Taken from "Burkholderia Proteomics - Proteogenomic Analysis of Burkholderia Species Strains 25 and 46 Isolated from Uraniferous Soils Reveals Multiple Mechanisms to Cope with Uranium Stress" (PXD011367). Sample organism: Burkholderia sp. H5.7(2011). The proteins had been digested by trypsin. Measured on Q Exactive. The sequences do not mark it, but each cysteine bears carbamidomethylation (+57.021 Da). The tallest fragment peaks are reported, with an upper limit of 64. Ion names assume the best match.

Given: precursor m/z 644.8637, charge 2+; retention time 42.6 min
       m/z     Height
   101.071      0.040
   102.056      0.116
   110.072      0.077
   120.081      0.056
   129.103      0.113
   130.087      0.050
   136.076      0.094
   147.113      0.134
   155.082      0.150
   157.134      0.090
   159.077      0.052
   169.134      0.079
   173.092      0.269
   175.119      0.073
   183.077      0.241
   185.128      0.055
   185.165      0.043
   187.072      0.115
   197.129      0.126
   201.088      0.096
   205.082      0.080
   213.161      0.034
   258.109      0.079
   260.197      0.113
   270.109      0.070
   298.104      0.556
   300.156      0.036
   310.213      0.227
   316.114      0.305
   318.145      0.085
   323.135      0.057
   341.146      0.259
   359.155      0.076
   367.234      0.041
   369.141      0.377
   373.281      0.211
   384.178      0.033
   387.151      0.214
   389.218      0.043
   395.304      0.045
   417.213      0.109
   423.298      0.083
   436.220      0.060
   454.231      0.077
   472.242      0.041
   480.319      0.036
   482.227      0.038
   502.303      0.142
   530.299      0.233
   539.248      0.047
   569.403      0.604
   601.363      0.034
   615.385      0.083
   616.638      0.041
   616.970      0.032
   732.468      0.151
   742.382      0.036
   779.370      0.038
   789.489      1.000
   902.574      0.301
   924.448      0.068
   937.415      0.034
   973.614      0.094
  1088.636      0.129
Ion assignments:
- y1, 147.113
- y2, 260.197
- y3, 373.281
- y5, 569.403
- y6, 732.468
- y7, 789.489
- y8, 902.574
- y9, 973.614
- y10, 1088.636
- b2, 201.088
- b3, 316.114
- b4, 387.151
- y1-H2O, 129.103
- y1-NH3, 130.087
- b2-H2O, 183.077
- b3-H2O, 298.104
- b4-H2O, 369.141
- b5-H2O, 482.227
- b6-H2O, 539.248
- a1, 102.056
- a2, 173.092
- a4, 359.155
- int AI-CO, 157.134
- int AD-CO, 159.077
- int PV-CO, 169.134
- int AI, 185.128
- int VL-CO, 185.165
- int AD, 187.072
- int PV, 197.129
- int VL, 213.161
- int ADA, 258.109
- int DAI, 300.156
- int PVL, 310.213
- int GYP, 318.145
- int GYPV, 417.213
- int PVLL, 423.298
- imm. Y, 136.076
Leading candidate: EADAIGYPVLLK
Conf.: very strong
Other contenders: none
Mods: none | Chemical formula: C60H97N13O18 | Intensity explained: 77% | Bonds covered: 9 of 11 | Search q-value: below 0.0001 | Residues the ladder does not order: E1-A2, P8-V9